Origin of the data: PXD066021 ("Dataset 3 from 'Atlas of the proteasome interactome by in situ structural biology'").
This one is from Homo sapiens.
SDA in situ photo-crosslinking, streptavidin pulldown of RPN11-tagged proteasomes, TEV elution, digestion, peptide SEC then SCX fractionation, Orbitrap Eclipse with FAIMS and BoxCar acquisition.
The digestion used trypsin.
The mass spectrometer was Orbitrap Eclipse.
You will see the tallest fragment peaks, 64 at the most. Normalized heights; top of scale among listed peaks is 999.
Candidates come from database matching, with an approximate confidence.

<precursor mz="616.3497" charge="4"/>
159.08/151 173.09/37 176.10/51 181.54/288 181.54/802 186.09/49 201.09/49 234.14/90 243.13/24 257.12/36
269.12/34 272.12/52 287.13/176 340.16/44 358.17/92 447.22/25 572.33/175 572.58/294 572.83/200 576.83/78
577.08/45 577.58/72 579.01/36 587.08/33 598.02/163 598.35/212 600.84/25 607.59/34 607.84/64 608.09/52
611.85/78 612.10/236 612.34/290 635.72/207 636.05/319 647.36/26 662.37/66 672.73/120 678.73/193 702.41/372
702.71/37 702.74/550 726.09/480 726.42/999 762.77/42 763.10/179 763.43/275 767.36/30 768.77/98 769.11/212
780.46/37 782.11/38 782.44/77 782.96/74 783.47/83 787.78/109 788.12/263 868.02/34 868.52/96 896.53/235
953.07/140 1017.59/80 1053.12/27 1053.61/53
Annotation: 234.14 -> y2 +SK; 662.37 -> y11 2+; 726.42 -> y12 2+ +K; 782.96 -> y13 2+ +L; 868.02 -> y15 2+ +GL; 579.01 -> y15 3+; 896.53 -> y16 2+ +G; 598.02 -> y16 3+; 953.07 -> y17 2+ +L; 635.72 -> y17 3+; 1017.59 -> y18 2+ +E; 678.73 -> y18 3+; 1053.12 -> y19 2+ +A; 702.41 -> y19 3+; 726.09 -> y20 3+ +A; 768.77 -> y21 3+ +Q; 576.83 -> y21 4+; 787.78 -> y22 3+ +G; 159.08 -> b2 +TG; 287.13 -> b3 +Q; 358.17 -> b4 +A; 572.33 -> y10-NH3 2+; 269.12 -> b3-H2O; 340.16 -> b4-H2O; 767.36 -> b9-H2O; 611.85 -> precursor-H2O 4+; 612.10 -> precursor-NH3 4+; 173.09 -> internal-AE-CO; 186.09 -> internal-GQ; 201.09 -> internal-AE; 243.13 -> internal-EL; 257.12 -> internal-GQA; 272.12 -> internal-AAE; 572.83 -> y10-NH3 2+ isotope; 577.08 -> y21 4+ isotope; 598.35 -> y16 3+ isotope; 612.34 -> precursor-NH3 4+ isotope; 636.05 -> y17 3+ isotope; 702.74 -> y19 3+ isotope; 769.11 -> y21 3+ isotope; 783.47 -> y13 2+ isotope; 788.12 -> y22 3+ isotope; 1053.61 -> y19 2+ isotope
Peptide call: TGQAAELGGLLKYVRPFLNSISK (99%)
Precursor mass error: +0.2 ppm; Matched intensity: 72%; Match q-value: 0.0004; Organism: Homo sapiens; Neutral mass: 2461.370 Da; Order not shown by the fragments: G9-L10, Y13-I21, S22-K23